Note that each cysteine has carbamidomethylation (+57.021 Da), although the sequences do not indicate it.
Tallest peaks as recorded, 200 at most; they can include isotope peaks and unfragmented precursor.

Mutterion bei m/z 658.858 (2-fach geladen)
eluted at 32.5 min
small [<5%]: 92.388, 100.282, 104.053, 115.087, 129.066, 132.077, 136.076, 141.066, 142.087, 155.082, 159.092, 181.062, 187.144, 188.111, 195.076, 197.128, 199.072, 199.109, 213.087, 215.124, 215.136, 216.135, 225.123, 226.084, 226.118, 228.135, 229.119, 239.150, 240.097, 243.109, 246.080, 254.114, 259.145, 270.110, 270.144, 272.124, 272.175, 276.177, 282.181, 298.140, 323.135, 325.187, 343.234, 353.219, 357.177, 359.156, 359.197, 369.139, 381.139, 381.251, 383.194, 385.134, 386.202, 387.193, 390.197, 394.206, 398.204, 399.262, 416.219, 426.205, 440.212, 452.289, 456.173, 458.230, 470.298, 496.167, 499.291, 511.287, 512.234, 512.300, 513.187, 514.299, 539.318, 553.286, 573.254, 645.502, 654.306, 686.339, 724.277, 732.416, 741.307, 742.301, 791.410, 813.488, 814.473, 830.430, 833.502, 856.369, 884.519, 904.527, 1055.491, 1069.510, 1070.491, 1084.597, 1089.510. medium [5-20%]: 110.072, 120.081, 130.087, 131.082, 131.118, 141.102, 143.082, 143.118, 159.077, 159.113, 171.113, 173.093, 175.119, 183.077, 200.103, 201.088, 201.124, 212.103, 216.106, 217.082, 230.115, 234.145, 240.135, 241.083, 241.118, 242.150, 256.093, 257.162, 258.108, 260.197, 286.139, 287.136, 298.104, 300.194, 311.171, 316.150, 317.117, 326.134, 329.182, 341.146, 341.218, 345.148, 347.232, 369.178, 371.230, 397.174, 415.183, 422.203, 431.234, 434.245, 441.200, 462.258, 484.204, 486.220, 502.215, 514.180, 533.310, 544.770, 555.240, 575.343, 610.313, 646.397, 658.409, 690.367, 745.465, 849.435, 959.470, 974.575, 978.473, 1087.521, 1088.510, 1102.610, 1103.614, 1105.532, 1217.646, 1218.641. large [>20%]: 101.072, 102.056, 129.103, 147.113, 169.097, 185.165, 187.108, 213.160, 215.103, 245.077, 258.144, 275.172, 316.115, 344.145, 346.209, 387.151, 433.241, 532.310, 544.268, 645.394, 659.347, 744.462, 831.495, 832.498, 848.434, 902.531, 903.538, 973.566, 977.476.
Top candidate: VDEAASVLVSAQK
ID confidence: 0.99
Mods: none
Molecular formula: C56H97N15O21
Calculated mass: 1315.6983 Da
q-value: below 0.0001
Precursor neutral mass: 1315.701 Da
Residues whose order the peaks leave open: none
Fragment matches: 215.103 is b2; 433.241 is y4; 831.495 is y8; 902.531 is y9; 316.115 is internal-DEA; 187.108 is a2; 645.394 is y6; 101.072 is imm Q; 344.145 is b3; 245.077 is internal-DE; 532.310 is y5; 147.113 is y1; 102.056 is imm E; 832.498 is y8 isotope; 129.103 is y1-H2O; 973.566 is y10; 258.144 is y2-NH3; 387.151 is internal-DEAA; 903.538 is y9 isotope; 744.462 is y7; 346.209 is y3; 275.172 is y2; 415.183 is b4; 646.397 is y6 isotope; 130.087 is y1-NH3; 201.088 is internal-EA; 434.245 is y4 isotope; 300.194 is internal-SVL; 1102.610 is y11; 974.575 is y10 isotope; 1217.646 is y12; 371.230 is internal-ASVL; 217.082 is internal-DE-CO; 1218.641 is y12 isotope; 555.240 is b6-H2O; 533.310 is y5 isotope; 745.465 is y7 isotope; 257.162 is y2-H2O; 173.093 is internal-EA-CO; 287.136 is internal-SAQ; 1103.614 is y11 isotope; 159.077 is internal-AS; 131.082 is internal-AS-CO; 200.103 is internal-AQ; 345.148 is b3 isotope; 298.104 is internal-DEA-H2O; 216.106 is b2 isotope; 317.117 is internal-DEA isotope; 316.150 is a3; 212.103 is internal-AAS-H2O; 397.174 is b4-H2O; 183.077 is internal-EA-H2O; 230.115 is internal-AAS; 329.182 is y3-NH3; 143.082 is internal-AA; 486.220 is b5; 326.134 is b3-H2O; 282.181 is internal-SVL-H2O; 272.124 is internal-EAA; 115.087 is internal-AA-CO; 399.262 is internal-SVLV; 188.111 is a2 isotope; 359.156 is internal-EAAS; 884.519 is y9-H2O; 141.066 is internal-AS-H2O; 833.502 is y8 2nd isotope; 1084.597 is y11-H2O; 573.254 is b6; 246.080 is internal-DE isotope; 654.306 is b7-H2O; 276.177 is y2 isotope; 254.114 is internal-EAA-H2O; 386.202 is internal-VSAQ; 259.145 is y2-NH3 isotope; 514.299 is y5-H2O; 814.473 is y8-NH3; 813.488 is y8-H2O
Further peaks fit a co-eluting peptide: VLQEGTDIDLSK, charge 2, m/z 659.35; its peaks: 213.160 is b2; 234.145 is y2; 341.218 is b3; 347.232 is y3; 462.258 is y4; 575.343 is y5; 690.367 is y6; 848.434 is y8; 977.476 is y9; 1105.532 is y10

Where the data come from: The protease here was trypsin. Fragment ions were generated by HCD.